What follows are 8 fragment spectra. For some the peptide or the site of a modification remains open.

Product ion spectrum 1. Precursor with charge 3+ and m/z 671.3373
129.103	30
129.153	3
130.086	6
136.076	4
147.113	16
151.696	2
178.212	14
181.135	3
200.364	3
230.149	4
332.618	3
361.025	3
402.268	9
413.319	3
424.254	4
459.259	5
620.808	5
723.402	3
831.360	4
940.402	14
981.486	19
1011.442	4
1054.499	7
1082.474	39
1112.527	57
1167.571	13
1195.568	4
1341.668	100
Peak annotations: nothing assigned
Possible sequences: unknown

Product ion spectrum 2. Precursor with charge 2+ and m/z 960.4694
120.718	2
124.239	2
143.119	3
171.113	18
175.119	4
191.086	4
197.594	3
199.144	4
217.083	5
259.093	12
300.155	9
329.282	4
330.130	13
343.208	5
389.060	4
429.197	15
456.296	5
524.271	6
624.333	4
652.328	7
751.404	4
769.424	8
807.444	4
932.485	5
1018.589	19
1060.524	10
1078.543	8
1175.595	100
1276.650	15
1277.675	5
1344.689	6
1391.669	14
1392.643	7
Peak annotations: 175.119 is y1; 191.086 is a2; 343.208 is y3; 456.296 is y4; 751.404 is y7-H2O; 769.424 is y7; 932.485 is y8; 1344.689 is y12
Possible sequences:
- SMAATNGNIQYPTDIPAR: strong, 90%
PTMs: none
Elemental formula: C81H130N24O28S
Precursor error: +1.8 ppm
Order taken from the database: S1-N6, G7-Q10, P12-D14, P16-A17
Looks chimeric with: VAEEVDTPPTEQVFTEK, 2+, precursor 959.97. Ions: 171.113 is b2; 300.155 is b3; 429.197 is b4; 524.271 is y4; 1078.543 is y9; 1175.595 is y10; 1276.650 is y11; 1391.669 is y12

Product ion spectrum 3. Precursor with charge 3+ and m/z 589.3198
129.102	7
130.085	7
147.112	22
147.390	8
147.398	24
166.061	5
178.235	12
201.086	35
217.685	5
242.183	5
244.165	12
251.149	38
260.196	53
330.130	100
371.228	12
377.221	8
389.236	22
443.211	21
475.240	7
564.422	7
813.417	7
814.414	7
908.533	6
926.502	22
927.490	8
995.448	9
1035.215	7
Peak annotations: nothing assigned
Possible sequences: unassigned

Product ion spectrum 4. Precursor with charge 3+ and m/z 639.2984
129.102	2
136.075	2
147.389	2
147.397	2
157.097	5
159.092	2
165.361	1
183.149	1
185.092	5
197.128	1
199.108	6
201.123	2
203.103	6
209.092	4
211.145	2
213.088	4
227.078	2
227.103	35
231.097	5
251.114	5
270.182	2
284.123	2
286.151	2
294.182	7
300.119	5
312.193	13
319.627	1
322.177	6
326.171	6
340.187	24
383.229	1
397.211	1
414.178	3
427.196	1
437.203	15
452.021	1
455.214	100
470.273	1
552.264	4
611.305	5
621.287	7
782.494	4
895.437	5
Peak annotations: nothing assigned
Possible sequences: no confident match

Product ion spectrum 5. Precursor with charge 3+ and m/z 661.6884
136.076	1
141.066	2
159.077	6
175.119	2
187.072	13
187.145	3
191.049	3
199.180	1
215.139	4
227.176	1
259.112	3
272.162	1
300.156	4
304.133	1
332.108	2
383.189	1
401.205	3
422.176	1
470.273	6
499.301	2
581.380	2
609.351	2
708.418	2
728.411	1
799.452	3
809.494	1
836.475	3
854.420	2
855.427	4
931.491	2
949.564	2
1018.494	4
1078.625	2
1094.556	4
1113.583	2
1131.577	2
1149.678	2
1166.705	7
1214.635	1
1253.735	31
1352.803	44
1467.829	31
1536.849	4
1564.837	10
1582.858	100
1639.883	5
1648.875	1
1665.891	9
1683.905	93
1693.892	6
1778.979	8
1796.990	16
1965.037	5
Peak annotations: 159.077 is a2; 175.119 is y1; 187.072 is b2; 272.162 is a3; 300.156 is b3; 383.189 is b4-H2O; 401.205 is b4; 470.273 is y4; 609.351 is y5-NH3; 708.418 is y6-NH3; 836.475 is y7-NH3; 949.564 is y8-NH3; 1149.678 is y10-NH3; 1166.705 is y10; 1253.735 is y11; 1352.803 is y12; 1467.829 is y13; 1564.837 is y14-NH3; 1665.891 is y15-NH3; 1778.979 is y16-NH3
Possible sequences:
- GELTNDVSSLLQVRPPTR via the M+1 peak: strong, 90%
PTMs: none
Elemental formula: C84H144N26O29
Order taken from the database: G1-E2, S9-R14, P15-T17

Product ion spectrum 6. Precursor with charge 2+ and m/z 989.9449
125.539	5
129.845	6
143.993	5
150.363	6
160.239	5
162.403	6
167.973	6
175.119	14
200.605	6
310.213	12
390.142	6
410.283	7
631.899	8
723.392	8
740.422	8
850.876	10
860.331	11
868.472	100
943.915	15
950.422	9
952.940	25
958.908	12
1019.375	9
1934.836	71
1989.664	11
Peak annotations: nothing assigned
Possible sequences: unidentified

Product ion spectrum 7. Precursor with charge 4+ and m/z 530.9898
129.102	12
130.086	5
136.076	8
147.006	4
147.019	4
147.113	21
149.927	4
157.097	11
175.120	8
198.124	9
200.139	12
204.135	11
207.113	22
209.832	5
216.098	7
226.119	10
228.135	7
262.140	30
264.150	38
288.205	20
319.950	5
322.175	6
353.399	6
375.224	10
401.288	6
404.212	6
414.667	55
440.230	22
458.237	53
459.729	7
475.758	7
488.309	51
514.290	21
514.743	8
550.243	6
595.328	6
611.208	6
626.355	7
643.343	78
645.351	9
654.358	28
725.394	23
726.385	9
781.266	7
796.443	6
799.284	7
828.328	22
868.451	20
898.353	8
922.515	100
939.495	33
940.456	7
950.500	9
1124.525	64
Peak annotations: 175.120 is y1; 440.230 is y3; 611.208 is b6; 781.266 is b8-H2O; 799.284 is b8; 898.353 is b9; 1124.525 is y9
Possible sequences:
- DGDGHETSVVPSTHFDHQR: strong, 90%
PTMs: none
Elemental formula: C88H129N29O33
Precursor error: -0.3 ppm
Order taken from the database: D1-E6, T7-S8, P11-D16, H17-Q18

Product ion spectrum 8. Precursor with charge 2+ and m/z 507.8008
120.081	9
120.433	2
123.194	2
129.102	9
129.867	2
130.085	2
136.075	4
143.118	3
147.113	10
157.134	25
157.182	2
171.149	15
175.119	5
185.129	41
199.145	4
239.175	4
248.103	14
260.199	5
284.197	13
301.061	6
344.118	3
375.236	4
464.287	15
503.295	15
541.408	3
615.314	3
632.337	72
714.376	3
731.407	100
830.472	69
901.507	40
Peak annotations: 157.134 is a2; 171.149 is VV-CO internal; 175.119 is y1; 185.129 is b2; 199.145 is VV internal; 284.197 is b3; 375.236 is y3; 503.295 is y4; 615.314 is y5-NH3; 632.337 is y5; 714.376 is y6-NH3; 731.407 is y6; 830.472 is y7; 901.507 is y8
Possible sequences:
- LAVVEQSLR: very strong, 99%
PTMs: none
Elemental formula: C44H79N13O14
Precursor error: +0.1 ppm
Order taken from the database: S7-L8

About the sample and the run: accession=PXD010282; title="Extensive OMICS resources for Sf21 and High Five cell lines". Organisms in this study: Spodoptera frugiperda and Trichoplusia ni. Cleaved with trypsin. Fragment m/z values are singly charged equivalents where a charge could be assigned, and as recorded otherwise.